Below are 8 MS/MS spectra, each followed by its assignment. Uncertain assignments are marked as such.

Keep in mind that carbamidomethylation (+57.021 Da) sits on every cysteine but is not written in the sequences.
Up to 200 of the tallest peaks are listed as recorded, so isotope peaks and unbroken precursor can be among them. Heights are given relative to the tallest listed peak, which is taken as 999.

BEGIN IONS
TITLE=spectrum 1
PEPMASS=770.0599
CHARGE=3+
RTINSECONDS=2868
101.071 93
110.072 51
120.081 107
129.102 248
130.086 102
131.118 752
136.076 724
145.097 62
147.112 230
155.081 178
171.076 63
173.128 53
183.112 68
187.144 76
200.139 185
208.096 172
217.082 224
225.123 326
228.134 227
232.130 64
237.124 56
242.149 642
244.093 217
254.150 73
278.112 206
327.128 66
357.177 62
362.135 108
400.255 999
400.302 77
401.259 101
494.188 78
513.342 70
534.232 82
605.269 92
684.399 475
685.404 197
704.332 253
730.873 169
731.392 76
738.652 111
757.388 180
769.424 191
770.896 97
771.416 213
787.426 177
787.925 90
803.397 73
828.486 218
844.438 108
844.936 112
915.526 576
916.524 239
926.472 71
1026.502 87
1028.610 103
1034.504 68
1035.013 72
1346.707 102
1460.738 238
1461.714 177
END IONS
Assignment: no peptide assigned
Observed mass: 2307.158 Da

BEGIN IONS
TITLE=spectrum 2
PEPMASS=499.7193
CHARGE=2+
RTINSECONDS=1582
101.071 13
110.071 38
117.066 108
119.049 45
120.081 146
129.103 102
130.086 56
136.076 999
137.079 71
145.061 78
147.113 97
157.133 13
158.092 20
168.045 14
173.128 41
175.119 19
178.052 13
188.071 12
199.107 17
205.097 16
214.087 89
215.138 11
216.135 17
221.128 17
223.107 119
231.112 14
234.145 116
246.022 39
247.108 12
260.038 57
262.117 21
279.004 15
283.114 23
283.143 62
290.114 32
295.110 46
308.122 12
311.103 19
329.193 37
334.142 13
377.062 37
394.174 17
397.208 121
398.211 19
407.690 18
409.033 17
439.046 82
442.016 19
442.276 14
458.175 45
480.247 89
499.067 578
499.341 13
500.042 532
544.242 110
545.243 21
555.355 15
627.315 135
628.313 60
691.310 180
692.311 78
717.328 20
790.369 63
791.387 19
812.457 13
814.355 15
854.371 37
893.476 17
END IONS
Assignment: GSYFM[Oxidation]YSK, 0.99
Explained intensity: 55%
Observed mass: 997.424 Da
Order not fixed by the main ion series: G1-S2
Fragment matches: 136.076: immonium Y; 691.310: y5; 120.081: immonium F; 627.315: y5-CH4SO; 397.208: y3; 234.145: y2; 544.242: y4; 117.066: a2; 129.103: y1-H2O; 147.113: y1; 480.247: y4-CH4SO; 692.311: y5 iso1; 145.061: b2; 137.079: immonium Y iso1; 628.313: y5-CH4SO iso1; 130.086: y1-NH3; 295.110: internal FM[Oxidation]; 458.175: internal YFM[Oxidation]; 854.371: y6; 290.114: b3-H2O; 545.243: y4 iso1; 311.103: internal M[Oxidation]Y; 398.211: y3 iso1; 216.135: y2-H2O; 308.122: b3

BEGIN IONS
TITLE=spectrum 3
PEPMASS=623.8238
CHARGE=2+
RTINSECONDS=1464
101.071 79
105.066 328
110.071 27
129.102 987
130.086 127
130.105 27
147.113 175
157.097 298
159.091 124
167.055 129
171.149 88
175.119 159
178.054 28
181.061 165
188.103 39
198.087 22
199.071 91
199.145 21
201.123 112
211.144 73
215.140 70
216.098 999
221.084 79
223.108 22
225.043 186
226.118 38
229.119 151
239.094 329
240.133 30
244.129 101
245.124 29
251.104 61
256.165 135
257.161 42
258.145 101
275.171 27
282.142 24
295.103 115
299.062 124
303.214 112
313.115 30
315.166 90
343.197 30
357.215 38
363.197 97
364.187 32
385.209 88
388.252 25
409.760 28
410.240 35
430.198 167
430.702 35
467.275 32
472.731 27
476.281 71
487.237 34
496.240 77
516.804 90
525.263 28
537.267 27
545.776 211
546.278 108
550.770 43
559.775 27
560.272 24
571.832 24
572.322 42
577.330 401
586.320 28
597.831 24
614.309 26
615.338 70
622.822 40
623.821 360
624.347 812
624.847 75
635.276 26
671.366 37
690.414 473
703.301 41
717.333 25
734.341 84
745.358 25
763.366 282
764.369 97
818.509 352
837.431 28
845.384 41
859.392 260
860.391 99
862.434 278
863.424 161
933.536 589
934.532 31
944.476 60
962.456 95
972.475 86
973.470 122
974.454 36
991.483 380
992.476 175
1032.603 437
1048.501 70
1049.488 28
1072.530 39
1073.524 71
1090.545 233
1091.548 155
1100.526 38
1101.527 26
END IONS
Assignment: GVVEVTHDLQK plus a sodium ion in place of a proton (+21.982 Da), site not determined, 0.90
Protein: Serpin H1 (SERPINH1, P50454)
Observed mass: 1245.633 Da
Fragment matches: 129.102: a2; 991.483: y8; 623.821: prec 2+; 157.097: b2; 763.366: y6; 862.434: y7; 859.392: b8; 1090.545: y9; 545.776: y9 2+; 147.113: y1; 430.198: b8 2+; 1091.548: y9 iso1; 256.165: b3; 130.086: y1-NH3; 973.470: y8-H2O; 546.278: y9 2+ iso1; 258.145: y2-NH3; 860.391: b8 iso1; 764.369: y6 iso1; 385.209: b4; 972.475: b9; 101.071: immonium Q; 496.240: y8 2+; 1073.524: y9-NH3; 944.476: a9; 550.770: b10 2+; 257.161: y2-H2O; 1072.530: y9-H2O; 1100.526: b10; 357.215: a4; 974.454: y8-NH3; 430.702: b8 2+ iso1; 487.237: y8-H2O 2+; 525.263: y4; 130.105: a2 iso1; 537.267: y9-NH3 2+; 110.071: immonium H; 275.171: y2; 1101.527: b10 iso1; 745.358: y6-H2O; 388.252: y3

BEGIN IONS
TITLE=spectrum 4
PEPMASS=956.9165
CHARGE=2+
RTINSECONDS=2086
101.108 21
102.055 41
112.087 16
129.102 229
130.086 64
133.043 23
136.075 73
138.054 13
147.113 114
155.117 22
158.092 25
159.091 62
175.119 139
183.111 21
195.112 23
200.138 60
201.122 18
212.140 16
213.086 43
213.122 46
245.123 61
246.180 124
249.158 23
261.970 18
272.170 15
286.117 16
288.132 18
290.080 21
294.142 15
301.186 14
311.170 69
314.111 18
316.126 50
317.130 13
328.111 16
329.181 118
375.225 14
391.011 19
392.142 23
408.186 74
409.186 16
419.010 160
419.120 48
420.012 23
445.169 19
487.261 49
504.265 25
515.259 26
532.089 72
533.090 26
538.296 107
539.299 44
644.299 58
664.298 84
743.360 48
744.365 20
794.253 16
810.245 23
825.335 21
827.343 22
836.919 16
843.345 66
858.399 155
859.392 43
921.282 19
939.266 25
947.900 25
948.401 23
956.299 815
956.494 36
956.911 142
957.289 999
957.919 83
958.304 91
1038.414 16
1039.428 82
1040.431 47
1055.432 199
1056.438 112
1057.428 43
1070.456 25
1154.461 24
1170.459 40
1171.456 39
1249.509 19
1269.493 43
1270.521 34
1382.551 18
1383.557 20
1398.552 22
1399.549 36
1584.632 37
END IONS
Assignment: KAEWEVDP[Oxidation]DYCEEVK, 0.65; or something else, 0.35
Observed mass: 1911.818 Da
Fragment matches: 129.102: y1-H2O; 1055.432: y8; 858.399: b7; 956.911: prec 2+; 246.180: y2; 329.181: b3; 147.113: y1; 1056.438: y8 iso1; 664.298: y5; 136.075: immonium Y; 311.170: b3-H2O; 130.086: y1-NH3; 159.091: immonium W; 200.138: b2; 644.299: b5; 316.126: internal EW; 487.261: a4; 743.360: b6; 419.120: internal CEE; 102.055: immonium E; 1170.459: y9; 1171.456: y9 iso1; 1584.632: y12; 1399.549: y11 iso1; 515.259: b4; 947.900: prec-H2O 2+; 504.265: y4; 948.401: prec-H2O 2+ iso1; 392.142: internal P[Oxidation]DY; 133.043: immonium C(cam); 1398.552: y11; 827.343: y6; 290.080: internal CE; 825.335: b13-H2O 2+; 183.111: b2-NH3; 101.108: a1; 744.365: b6 iso1; 445.169: internal EWE; 1249.509: b10; 288.132: internal EW-CO; 1038.414: y8-NH3; 375.225: y3; 301.186: a3; 317.130: internal EW iso1

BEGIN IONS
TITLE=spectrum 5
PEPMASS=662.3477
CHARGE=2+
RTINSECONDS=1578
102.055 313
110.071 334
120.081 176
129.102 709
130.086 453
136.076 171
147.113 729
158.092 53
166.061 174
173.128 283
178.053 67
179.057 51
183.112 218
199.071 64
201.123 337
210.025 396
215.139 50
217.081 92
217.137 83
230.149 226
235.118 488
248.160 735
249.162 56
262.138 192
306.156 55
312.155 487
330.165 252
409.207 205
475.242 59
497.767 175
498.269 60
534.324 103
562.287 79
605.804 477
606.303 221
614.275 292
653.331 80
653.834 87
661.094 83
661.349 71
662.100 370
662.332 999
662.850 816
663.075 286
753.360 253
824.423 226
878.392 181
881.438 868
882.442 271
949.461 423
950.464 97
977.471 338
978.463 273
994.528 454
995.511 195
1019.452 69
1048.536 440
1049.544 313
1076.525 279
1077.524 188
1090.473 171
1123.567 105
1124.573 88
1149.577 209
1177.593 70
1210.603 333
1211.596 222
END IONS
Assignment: none found
Observed mass: 1322.681 Da

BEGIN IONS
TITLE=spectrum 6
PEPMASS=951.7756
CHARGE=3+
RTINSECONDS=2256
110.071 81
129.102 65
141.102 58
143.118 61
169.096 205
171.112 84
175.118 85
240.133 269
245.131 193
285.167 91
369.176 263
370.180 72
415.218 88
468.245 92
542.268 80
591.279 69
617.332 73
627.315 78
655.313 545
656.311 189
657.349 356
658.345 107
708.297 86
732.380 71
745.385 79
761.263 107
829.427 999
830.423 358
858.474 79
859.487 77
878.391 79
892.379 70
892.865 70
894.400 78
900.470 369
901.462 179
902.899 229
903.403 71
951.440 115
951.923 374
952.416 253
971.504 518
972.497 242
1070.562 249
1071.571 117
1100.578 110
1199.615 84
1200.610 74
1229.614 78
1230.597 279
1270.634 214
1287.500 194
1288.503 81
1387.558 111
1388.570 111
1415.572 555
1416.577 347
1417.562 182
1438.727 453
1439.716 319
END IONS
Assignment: GARPSGEPGCSCAQPAAEVAAPGW[Oxidation]AQVR, 0.25; or GARPSGEPGCSCAQPAAEVAAP[Oxidation]GWAQVR, 0.10; or something else, 0.65
Observed mass: 2852.305 Da
Fragment matches (first sequence): 829.427: y7; 1415.572: b14; 655.313: b7; 971.504: y9; 1438.727: y14; 900.470: y8; 830.423: y7 iso1; 1416.577: b14 iso1; 240.133: internal PAA; 369.176: internal PAAE; 1070.562: y10; 1270.634: y12; 169.096: internal PA; 1287.500: b13; 656.311: b7 iso1; 1071.571: y10 iso1; 468.245: internal PAAEV; 285.167: b3; 415.218: y7 2+; 708.297: b14 2+; 175.118: y1; 171.112: internal VA; 1199.615: y11; 1288.503: b13 iso1; 627.315: y12-NH3 2+; 1200.610: y11 iso1; 370.180: internal PAAE iso1; 732.380: y6; 892.379: b18 2+; 143.118: internal VA-CO; 141.102: internal PA-CO

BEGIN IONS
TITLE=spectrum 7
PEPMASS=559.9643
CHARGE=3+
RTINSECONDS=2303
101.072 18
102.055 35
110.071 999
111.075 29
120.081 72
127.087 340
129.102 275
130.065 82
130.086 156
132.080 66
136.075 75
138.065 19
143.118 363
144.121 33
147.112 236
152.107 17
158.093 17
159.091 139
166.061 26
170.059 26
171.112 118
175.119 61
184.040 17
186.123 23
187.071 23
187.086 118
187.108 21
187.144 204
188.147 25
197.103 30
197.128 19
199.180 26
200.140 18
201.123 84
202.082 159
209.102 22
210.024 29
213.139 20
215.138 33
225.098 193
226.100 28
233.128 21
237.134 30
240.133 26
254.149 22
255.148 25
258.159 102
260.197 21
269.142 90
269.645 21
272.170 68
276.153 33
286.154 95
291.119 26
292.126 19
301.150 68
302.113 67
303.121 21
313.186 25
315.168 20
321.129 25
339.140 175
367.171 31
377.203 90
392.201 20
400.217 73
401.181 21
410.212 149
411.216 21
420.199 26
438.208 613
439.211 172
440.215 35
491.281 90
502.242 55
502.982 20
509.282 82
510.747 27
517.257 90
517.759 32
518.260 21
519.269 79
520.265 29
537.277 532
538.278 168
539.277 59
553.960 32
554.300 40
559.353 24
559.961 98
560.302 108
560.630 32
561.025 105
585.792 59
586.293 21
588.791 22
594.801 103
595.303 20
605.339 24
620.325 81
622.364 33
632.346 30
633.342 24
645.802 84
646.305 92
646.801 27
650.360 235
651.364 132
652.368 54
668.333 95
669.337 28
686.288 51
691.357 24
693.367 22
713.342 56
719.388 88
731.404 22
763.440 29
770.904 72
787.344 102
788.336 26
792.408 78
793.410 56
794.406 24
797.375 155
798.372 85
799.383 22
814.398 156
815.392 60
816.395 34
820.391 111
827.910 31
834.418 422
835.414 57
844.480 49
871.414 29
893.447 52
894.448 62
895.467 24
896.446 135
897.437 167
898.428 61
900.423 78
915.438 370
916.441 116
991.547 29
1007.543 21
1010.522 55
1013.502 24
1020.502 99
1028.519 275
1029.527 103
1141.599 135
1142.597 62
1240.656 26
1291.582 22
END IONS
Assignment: not identified
Observed mass: 1676.871 Da

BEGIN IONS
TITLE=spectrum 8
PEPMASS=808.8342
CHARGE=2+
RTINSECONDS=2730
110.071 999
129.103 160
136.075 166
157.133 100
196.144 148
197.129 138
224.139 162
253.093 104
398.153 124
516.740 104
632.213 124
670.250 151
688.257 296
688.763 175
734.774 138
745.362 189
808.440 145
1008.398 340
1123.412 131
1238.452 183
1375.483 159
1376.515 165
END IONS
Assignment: QLHDDYFYHDEL and a sodium ion in place of a proton (+21.982 Da), position not fixed by the fragments, 0.40; or something else, 0.60
Observed mass: 1615.654 Da
Fragment matches: 110.071: immonium H; 1008.398: y7; 688.257: y10 2+; 1238.452: y9; 688.763: y10 2+ iso1; 136.075: immonium Y; 224.139: b2-H2O; 670.250: b10-NH3 2+; 734.774: b11-NH3 2+; 1123.412: y8; 398.153: y3

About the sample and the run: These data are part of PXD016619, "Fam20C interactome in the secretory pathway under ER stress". The sample comes from Homo sapiens. The peptides come from proteins digested with trypsin. The instrument in this experiment was Q Exactive; ions were fragmented by HCD.